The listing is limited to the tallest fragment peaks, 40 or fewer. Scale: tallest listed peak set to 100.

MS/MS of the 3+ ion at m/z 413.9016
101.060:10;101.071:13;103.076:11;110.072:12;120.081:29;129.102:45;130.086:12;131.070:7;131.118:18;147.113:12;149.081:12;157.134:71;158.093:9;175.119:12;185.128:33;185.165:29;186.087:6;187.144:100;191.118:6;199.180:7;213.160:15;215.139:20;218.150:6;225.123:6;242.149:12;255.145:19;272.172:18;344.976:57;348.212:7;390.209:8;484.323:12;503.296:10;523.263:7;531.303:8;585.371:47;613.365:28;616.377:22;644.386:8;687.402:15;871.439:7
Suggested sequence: ALALASHNIMAK (0.90)
Modifications: none; Chemical formula: C54H94N16O15S; Matched intensity: 25%; Backbone bonds with an ion: 4 of 11; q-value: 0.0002; Precursor neutral mass: 1238.683 Da
Peak labels:
110.072 imm(H)
129.102 y1-H2O
130.086 y1-NH3
147.113 y1
157.134 a2
185.128 b2
218.150 y2
871.439 y8

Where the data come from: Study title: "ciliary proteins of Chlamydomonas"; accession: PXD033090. The sample material stems from Chlamydomonas reinhardtii. Sample conditions: strain: 21gr (CC-1690, mt+); genotype: wild type; material: cilia. The protease here was trypsin. Data were collected with HCD fragmentation on Q Exactive HF.